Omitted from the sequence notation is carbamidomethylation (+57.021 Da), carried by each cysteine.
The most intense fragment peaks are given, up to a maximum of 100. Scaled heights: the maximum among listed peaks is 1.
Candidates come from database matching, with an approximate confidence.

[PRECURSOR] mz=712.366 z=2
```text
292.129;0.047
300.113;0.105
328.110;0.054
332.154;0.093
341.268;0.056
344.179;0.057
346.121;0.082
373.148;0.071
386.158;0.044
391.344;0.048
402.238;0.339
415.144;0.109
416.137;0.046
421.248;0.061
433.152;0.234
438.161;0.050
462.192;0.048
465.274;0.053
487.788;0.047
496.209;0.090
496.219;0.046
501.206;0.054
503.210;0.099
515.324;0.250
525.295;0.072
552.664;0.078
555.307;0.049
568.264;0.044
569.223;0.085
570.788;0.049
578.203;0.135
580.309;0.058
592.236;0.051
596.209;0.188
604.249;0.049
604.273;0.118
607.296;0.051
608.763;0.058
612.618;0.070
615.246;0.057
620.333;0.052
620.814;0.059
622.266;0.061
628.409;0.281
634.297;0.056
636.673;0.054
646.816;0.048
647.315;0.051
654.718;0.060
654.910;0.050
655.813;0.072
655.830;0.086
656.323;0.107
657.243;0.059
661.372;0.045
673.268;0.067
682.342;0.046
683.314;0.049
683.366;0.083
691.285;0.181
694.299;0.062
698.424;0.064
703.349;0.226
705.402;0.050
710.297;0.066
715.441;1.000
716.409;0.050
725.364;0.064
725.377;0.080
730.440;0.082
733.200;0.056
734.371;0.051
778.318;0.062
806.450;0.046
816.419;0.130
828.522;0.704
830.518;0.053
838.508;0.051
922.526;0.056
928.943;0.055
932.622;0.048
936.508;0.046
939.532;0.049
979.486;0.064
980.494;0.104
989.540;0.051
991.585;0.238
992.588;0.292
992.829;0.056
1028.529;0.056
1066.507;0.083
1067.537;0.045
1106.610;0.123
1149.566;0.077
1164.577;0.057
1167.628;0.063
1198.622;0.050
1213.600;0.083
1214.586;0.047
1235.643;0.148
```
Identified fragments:
703.349 → y5
816.419 → y6
604.273 → y4
655.830 → y10^2
1066.507 → y8
1213.600 → y9
979.486 → y7
607.296 → y9^2
647.315 → y10-NH3^2
646.816 → y10-H2O^2
Best candidate: IPFSYLVDQWR
Chance of being right: 0.75
Alternatives: -
Neutral mass: 1422.717 Da

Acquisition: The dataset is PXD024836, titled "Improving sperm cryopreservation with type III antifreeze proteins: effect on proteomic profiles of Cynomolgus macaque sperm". The sample: organism: Macaca fascicularis; material: sperm. Proteins were cut into peptides with trypsin. Measured on timsTOF Pro.